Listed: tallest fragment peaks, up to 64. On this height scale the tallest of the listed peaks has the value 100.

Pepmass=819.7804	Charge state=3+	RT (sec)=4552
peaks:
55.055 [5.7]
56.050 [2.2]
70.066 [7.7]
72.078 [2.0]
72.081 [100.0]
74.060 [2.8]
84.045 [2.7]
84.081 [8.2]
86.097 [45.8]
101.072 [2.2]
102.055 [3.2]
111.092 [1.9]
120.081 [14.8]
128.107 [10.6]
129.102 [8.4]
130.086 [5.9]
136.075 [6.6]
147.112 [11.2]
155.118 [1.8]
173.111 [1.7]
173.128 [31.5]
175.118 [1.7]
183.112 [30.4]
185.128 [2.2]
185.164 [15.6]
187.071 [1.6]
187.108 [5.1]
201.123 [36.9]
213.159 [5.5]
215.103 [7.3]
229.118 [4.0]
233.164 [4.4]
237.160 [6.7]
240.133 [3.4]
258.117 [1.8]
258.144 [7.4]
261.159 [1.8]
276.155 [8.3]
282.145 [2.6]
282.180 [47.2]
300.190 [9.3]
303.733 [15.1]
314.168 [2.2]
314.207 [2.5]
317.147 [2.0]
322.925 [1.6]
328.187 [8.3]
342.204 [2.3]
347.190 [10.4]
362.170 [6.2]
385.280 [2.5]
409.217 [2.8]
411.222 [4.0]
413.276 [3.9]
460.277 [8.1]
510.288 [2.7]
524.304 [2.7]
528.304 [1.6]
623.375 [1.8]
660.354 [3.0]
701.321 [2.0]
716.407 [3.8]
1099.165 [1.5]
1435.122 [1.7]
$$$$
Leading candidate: VTVIDLIDRPLGNYLDAELAEK
Assignment confidence: high
Mods: none
Elemental formula: C110H181N27O36
Matched intensity: 79%
Bonds covered: 9 of 21
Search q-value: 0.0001
Measured neutral mass: 2456.319 Da
Order taken from the database: V1-T2, L6-D16, A17-E18
Fragment annotation:
* 70.066 = imm(P)
* 72.081 = imm(V)
* 74.060 = y1(2+)
* 84.045 = imm(E-18)
* 84.081 = imm(K-17)
* 86.097 = imm(L/I)
* 102.055 = imm(E)
* 129.102 = y1-18
* 130.086 = y1-17
* 136.075 = imm(Y)
* 147.112 = y1
* 173.128 = a2
* 183.112 = b2-18
* 185.128 = int(LA)
* 185.164 = int(VI-28)
* 187.071 = int(DA)
* 201.123 = b2
* 213.159 = int(VI)
* 229.118 = int(ID)
* 258.144 = y2-18
* 276.155 = y2
* 282.180 = b3-18
* 300.190 = b3
* 314.168 = int(AEL)
* 314.207 = int(TVI)
* 328.187 = int(VID)
* 342.204 = int(IDL)
* 347.190 = y3
* 385.280 = a4
* 413.276 = b4
* 460.277 = y4
* 510.288 = b5-18
* 528.304 = b5
* 623.375 = b6-18
* 660.354 = y6

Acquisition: Taxon: Fructobacillus tropaeoli. Experimental condition: strain: CRL 2034; material: cell-free extract; medium: MRSf; time: 24 h growth; extract: size-exclusion chromatography selenium peak fraction, trypsin digest. Protein cleavage by trypsin. Which instrument and fragmentation? Q Exactive HF and HCD.